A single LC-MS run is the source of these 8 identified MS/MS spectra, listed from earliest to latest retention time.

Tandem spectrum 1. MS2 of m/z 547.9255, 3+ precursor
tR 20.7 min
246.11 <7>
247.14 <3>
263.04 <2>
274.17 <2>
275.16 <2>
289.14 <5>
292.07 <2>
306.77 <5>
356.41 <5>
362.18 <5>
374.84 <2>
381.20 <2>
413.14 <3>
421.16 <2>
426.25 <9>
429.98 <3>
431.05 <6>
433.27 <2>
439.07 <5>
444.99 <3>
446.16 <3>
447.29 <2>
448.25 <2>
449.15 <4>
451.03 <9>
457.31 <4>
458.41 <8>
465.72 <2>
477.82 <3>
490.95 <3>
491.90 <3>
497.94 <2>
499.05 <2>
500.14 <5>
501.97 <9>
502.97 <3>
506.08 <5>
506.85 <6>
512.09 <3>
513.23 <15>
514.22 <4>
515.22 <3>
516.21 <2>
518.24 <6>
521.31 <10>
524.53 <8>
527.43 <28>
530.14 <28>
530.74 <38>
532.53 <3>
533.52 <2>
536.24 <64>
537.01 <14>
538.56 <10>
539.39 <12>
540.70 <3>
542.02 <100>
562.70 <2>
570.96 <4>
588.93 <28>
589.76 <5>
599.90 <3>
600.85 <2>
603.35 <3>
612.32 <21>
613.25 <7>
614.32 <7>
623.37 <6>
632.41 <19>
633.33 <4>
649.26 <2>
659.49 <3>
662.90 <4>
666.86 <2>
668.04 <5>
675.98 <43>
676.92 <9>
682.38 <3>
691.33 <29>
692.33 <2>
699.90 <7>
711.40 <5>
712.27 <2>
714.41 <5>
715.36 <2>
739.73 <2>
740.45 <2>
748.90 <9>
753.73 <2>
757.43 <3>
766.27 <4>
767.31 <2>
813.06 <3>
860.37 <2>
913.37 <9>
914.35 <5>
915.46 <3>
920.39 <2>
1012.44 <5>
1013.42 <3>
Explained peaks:
289.14 y3
292.07 b2
426.25 y4
451.03 y14^3
501.97 y10^2
513.23 y5
514.22 y5+i
536.24 b5-17 or y11-18^2
542.02 precursor-18^3
588.93 y12^2
612.32 y6
613.25 y6+i
632.41 y13^2
675.98 y14^2
711.40 y7
712.27 y7+i
913.37 b9-18
914.35 b9-18+i
Plausible peptides:
1) QYSSSSSGFVVSHGGR 99%
Mods: none | Formula: C69H104N22O25 | Protein match: Fibronectin type III-like domain-containing protein (CHLRE_03g200655v5, A0A2K3DZN1) | Residues whose order the peaks leave open: Q1-Y2, S7-F9, G14-R16

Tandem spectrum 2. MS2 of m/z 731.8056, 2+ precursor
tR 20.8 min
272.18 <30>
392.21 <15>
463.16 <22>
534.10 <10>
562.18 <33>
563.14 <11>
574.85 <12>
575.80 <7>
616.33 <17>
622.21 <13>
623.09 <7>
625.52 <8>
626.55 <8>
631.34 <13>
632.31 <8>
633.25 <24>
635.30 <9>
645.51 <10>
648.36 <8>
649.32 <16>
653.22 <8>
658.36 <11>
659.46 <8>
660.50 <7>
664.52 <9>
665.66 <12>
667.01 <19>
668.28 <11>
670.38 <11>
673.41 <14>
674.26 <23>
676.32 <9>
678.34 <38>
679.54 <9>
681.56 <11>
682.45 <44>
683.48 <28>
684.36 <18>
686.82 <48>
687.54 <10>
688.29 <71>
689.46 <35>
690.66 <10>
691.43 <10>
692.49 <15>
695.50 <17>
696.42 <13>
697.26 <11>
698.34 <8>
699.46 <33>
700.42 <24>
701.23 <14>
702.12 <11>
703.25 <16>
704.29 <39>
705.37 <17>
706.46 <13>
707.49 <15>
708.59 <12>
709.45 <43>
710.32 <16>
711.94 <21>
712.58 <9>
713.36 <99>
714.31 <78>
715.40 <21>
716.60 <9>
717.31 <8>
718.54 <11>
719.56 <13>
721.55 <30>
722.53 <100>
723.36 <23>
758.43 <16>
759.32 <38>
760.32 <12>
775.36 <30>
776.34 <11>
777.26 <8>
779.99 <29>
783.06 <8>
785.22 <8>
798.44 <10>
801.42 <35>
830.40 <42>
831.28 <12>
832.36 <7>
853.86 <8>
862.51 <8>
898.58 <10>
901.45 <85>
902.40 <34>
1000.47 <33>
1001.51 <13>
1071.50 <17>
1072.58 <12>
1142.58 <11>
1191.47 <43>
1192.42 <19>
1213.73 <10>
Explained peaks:
272.18 y2
392.21 b3
463.16 b4
562.18 b5
563.14 b5+i
631.34 y5
633.25 b6
688.29 y6
689.46 y6+i
704.29 b7
705.37 b7+i
722.53 precursor-18^2
759.32 y7
760.32 y7+i
775.36 b8
776.34 b8+i
830.40 y8
831.28 y8+i
832.36 b9
901.45 y9
902.40 y9+i
1000.47 y10
1001.51 y10+i
1071.50 y11
1072.58 y11+i
1142.58 y12
1191.47 b12
1192.42 b12+i
Plausible peptides:
1) C(cam)C(cam)AAVAAAGEDDPR 99%
Mods: carbamidomethylation on C1 and carbamidomethylation on C2 | Formula: C56H91N19O23S2 | Protein match: CP-type G domain-containing protein (CHLRE_16g680944v5, A0A2K3CU15) | Residues whose order the peaks leave open: E10-D12, P13-R14

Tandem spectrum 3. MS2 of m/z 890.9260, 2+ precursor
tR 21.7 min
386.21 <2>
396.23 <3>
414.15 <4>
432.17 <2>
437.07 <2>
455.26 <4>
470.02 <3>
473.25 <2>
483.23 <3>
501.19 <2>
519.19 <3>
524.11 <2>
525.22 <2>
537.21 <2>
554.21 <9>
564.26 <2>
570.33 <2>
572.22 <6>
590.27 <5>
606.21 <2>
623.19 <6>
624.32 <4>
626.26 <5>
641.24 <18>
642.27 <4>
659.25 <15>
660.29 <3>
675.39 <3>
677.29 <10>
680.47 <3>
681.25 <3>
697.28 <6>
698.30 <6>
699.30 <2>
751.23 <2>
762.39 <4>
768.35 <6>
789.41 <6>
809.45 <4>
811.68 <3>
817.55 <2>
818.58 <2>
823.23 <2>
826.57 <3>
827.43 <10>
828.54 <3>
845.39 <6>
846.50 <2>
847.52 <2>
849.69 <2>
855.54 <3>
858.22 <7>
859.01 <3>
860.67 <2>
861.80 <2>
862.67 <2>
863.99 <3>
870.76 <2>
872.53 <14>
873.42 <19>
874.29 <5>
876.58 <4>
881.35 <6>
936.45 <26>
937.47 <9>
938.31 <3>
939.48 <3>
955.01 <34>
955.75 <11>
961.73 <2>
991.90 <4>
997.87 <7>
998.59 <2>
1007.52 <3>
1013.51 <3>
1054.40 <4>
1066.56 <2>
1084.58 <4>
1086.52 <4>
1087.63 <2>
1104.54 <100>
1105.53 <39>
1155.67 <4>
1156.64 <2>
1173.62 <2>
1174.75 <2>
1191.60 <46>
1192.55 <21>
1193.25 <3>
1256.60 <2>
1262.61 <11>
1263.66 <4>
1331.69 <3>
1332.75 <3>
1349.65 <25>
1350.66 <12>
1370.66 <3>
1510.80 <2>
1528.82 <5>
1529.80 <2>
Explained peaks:
414.15 b5-18
432.17 b5
501.19 b6-18
519.19 b6
525.22 y5
572.22 b7-18
590.27 b7
626.26 y6
659.25 b8-18
677.29 b8
697.28 y7
768.35 y8
827.43 b10-18
828.54 b10-18+i
845.39 b10
846.50 b10+i
936.45 y10
937.47 y10+i
1007.52 y11
1013.51 b12
1066.56 b13-18
1084.58 b13
1086.52 y12-18
1087.63 y12-18+i
1104.54 y12
1105.53 y12+i
1155.67 b14
1156.64 b14+i
1173.62 y13-18
1174.75 y13-18+i
1191.60 y13
1192.55 y13+i
1256.60 b15
1262.61 y14
1263.66 y14+i
1331.69 y15-18
1332.75 y15-18+i
1349.65 y15
1350.66 y15+i
1370.66 b16
1510.80 b18-18
1528.82 b18
1529.80 b18+i
Plausible peptides:
1) GTSSVSASPAPAAATNGTPH 99%
Mods: none | Formula: C73H117N23O29 | Protein match: Uncharacterized protein (CHLRE_12g525150v5, A0A2K3D4C3) | Residues whose order the peaks leave open: G1-V5, P11-A12, G17-T18, P19-H20

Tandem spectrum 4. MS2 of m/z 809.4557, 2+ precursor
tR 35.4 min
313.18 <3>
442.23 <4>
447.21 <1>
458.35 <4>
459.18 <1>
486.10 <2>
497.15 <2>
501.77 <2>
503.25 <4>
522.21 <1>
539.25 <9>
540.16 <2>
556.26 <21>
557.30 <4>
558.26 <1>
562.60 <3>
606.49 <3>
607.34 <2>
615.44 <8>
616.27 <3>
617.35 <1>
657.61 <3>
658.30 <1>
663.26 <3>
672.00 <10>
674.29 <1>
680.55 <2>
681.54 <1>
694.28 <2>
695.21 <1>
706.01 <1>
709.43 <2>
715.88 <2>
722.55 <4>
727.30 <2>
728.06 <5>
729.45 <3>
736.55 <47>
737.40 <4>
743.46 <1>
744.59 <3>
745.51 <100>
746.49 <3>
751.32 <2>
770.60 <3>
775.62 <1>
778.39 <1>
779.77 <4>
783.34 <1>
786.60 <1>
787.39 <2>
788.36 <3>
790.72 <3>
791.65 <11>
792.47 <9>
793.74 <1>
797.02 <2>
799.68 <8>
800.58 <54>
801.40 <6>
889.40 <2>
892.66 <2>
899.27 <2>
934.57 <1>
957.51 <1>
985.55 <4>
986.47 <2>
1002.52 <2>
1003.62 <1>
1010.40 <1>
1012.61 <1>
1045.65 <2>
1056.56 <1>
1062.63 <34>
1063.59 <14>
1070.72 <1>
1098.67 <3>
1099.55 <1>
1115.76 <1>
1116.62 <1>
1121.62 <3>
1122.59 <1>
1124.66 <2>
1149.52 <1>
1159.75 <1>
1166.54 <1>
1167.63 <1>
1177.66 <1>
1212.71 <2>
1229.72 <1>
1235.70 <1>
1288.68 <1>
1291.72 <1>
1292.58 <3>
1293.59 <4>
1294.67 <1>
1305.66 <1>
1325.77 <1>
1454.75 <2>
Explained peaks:
313.18 b2
503.25 y4
539.25 b4-17
540.16 b4-17+i
556.26 b4
557.30 b4+i
615.44 b10^2
672.00 b11^2
729.45 y6
736.55 b12^2
800.58 precursor-18^2
892.66 y7
985.55 b8-17
986.47 b8-17+i
1062.63 y9
1063.59 y9+i
1098.67 b9-17
1099.55 b9-17+i
Plausible peptides:
1) RRQDGIYIINLEK 99%
Mods: none | Formula: C71H120N22O21 | Protein match: Small ribosomal subunit protein uS2 (CHLREDRAFT_126059, A8IB25) | Residues whose order the peaks leave open: Q3-D4, G5-I6

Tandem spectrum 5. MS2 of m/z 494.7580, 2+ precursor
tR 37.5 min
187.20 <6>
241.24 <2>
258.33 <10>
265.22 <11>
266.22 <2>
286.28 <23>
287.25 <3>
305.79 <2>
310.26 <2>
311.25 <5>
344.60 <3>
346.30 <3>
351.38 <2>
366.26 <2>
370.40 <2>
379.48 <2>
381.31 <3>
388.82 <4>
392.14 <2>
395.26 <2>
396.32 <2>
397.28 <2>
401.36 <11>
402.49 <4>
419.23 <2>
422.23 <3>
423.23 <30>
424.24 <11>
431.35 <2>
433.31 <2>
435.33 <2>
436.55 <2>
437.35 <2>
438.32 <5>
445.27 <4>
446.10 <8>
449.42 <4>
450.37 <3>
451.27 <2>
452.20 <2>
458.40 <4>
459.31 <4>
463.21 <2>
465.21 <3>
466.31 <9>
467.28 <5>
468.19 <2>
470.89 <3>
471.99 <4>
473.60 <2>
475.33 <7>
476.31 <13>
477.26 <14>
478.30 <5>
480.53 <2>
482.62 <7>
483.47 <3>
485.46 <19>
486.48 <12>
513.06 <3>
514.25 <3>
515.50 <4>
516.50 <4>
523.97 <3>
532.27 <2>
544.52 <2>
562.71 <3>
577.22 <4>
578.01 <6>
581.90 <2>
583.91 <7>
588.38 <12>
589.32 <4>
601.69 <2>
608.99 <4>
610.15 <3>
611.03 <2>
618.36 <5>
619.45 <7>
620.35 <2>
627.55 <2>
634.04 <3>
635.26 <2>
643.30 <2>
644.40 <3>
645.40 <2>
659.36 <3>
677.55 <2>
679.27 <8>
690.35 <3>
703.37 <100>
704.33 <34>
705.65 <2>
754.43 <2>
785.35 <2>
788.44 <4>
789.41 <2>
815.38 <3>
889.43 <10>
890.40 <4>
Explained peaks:
187.20 y2-17
258.33 a2 or y3-17
286.28 b2
346.30 y4
401.36 b3
402.49 b3+i
475.33 y5
588.38 y6
589.32 y6+i
703.37 y7
704.33 y7+i
785.35 b7
889.43 y8
890.40 y8+i
Plausible peptides:
1) VWDLEAAGK 99%
Mods: none | Formula: C45H69N11O14 | Protein match: Uncharacterized protein (CHLRE_17g718650v5, A0A2K3CQ53) | Residues whose order the peaks leave open: G8-K9

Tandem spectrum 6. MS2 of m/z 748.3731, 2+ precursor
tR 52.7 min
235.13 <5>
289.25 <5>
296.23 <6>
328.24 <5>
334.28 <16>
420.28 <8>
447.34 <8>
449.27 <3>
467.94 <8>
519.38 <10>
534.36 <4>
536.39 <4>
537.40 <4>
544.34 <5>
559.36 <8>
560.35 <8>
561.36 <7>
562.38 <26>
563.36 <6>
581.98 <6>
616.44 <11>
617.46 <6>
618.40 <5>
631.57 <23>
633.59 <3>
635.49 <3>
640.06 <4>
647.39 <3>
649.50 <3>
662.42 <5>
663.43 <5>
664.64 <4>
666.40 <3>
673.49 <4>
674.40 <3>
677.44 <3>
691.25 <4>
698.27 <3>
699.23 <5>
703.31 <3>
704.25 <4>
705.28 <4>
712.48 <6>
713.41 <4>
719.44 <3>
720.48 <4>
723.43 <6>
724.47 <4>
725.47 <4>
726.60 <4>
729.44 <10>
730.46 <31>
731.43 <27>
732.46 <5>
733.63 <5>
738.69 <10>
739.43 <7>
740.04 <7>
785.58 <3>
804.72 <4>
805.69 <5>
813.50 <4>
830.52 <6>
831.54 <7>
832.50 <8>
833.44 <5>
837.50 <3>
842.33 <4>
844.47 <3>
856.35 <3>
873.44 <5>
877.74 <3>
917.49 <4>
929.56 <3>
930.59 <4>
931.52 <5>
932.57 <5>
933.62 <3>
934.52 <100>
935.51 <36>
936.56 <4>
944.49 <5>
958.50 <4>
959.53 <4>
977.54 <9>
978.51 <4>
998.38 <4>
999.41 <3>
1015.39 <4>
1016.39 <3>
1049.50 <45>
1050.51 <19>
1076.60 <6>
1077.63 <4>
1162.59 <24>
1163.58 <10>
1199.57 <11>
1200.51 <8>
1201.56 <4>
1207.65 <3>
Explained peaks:
235.13 b2
289.25 y2
334.28 b3
420.28 y3
447.34 b4
519.38 y4
534.36 a5
544.34 b5-18
562.38 b5
563.36 b5+i
631.57 y11^2
666.40 y5
723.43 y6
813.50 b8-17
830.52 b8
837.50 y7
917.49 y8-17
934.52 y8
935.51 y8+i
959.53 b9-18
977.54 b9
978.51 b9+i
1049.50 y9
1050.51 y9+i
1076.60 b10
1077.63 b10+i
1162.59 y10
1163.58 y10+i
1207.65 b11
Plausible peptides:
1) SFVLDPNGFVMNR 99%
Mods: none | Formula: C67H102N18O19S | Protein match: Uncharacterized protein (CHLRE_10g456250v5, A8I0I4) | Residues whose order the peaks leave open: S1-F2, N12-R13

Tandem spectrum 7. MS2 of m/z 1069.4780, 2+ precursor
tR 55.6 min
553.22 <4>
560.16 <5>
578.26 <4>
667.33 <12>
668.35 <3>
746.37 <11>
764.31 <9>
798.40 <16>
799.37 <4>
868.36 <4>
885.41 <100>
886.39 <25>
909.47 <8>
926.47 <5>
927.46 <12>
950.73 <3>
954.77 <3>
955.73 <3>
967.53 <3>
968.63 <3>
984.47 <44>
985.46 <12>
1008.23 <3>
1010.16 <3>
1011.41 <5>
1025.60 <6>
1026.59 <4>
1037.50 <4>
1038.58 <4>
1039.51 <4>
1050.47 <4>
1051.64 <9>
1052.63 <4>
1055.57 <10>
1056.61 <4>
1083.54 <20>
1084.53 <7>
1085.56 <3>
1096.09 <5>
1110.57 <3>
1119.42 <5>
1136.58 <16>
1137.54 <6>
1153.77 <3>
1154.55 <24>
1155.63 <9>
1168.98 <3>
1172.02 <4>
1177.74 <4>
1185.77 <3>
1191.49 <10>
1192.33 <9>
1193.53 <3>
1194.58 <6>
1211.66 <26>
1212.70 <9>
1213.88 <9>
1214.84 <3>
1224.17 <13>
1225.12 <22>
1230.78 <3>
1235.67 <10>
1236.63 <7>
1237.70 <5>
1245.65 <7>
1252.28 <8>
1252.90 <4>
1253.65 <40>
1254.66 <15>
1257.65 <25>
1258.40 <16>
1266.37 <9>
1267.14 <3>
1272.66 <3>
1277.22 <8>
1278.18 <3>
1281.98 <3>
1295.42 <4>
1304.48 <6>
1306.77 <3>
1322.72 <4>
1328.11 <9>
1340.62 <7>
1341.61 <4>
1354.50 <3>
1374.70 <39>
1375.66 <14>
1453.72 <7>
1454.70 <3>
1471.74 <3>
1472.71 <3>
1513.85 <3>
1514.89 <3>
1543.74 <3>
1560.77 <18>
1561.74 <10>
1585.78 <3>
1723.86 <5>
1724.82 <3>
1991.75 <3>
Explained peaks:
553.22 y4
578.26 b5
667.33 y5
668.35 y5+i
746.37 b6-18
764.31 b6
798.40 y6
799.37 y6+i
868.36 y7-17
885.41 y7
886.39 y7+i
909.47 b7-18
927.46 b7
967.53 y8-17
984.47 y8
985.46 y8+i
1037.50 b8-18
1055.57 b8
1056.61 b8+i
1083.54 y9
1084.53 y9+i
1136.58 b9-18
1154.55 b9
1155.63 b9+i
1194.58 y10-17
1211.66 y10
1212.70 y10+i
1235.67 b10-18
1253.65 b10
1254.66 b10+i
1322.72 b11-18
1340.62 b11
1341.61 b11+i
1374.70 y11
1375.66 y11+i
1453.72 b12-18
1471.74 b12
1472.71 b12+i
1543.74 y12-17
1560.77 y12
1561.74 y12+i
1585.78 b13
1723.86 y13
1724.82 y13+i
Plausible peptides:
1) EVADYWYQVVSMNDYQK 99%
Mods: none | Formula: C97H136N22O31S | Protein match: UDP-glucose 6-dehydrogenase (CHLRE_06g278185v5, A8J914) | Residues whose order the peaks leave open: E1-D4, D14-K17

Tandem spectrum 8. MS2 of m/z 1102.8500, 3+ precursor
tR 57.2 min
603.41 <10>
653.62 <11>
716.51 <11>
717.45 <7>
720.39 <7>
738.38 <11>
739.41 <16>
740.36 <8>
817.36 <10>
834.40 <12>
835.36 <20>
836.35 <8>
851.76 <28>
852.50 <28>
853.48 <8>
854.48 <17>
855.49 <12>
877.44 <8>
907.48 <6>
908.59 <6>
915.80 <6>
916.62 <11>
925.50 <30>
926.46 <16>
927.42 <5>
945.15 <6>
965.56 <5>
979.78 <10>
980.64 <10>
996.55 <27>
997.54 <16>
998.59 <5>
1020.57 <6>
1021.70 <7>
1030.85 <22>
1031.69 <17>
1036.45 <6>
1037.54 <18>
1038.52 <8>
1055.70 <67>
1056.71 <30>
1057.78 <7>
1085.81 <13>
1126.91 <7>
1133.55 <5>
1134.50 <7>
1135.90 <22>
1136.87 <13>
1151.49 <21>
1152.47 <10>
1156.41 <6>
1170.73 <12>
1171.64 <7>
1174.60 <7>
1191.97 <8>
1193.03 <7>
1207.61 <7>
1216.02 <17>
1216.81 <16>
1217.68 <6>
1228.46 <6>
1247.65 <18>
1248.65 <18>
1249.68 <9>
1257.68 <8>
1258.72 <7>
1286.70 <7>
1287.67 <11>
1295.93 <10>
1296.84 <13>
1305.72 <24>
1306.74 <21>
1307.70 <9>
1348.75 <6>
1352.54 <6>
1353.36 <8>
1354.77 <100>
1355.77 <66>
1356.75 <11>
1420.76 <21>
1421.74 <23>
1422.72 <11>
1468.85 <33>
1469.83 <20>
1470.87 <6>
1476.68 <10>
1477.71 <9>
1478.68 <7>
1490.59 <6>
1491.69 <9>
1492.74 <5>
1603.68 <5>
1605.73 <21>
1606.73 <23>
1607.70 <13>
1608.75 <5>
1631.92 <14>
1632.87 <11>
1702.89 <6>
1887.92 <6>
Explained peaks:
653.62 y12^2
717.45 b6
739.41 y6
740.36 y6+i
851.76 y16^2
854.48 y7
855.49 y7+i
877.44 b7
925.50 y8
926.46 y8+i
996.55 y9
997.54 y9+i
1021.70 y19-18^2
1030.85 y19^2
1037.54 b8
1038.52 b8+i
1134.50 b9
1135.90 y21^2
1216.02 y22^2
1247.65 b10
1286.70 y23-18^2
1287.67 y12-18
1295.93 y23^2
1305.72 y12
1306.74 y12+i
1348.75 b11
1420.76 y13
1421.74 y13+i
1476.68 b12
1477.71 b12+i
1491.69 y14
1492.74 y14+i
1605.73 b13
1606.73 b13+i
1702.89 b14
Plausible peptides:
1) TLEEMLC(cam)C(cam)PITQEPLADPVLAADGNTYER 99%
Mods: carbamidomethylation on C7 and carbamidomethylation on C8 | Formula: C140H224N36O50S3 | Protein match: U-box domain-containing protein (CHLRE_17g743847v5, A0A2K3CRZ3) | Residues whose order the peaks leave open: T1-L6, P18-L20, G24-R29

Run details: This sample is of Chlamydomonas reinhardtii origin. Enzyme used for proteolysis: trypsin. Fragmentation | CID. Fragments were measured at unit resolution, so match them within 0.5 m/z.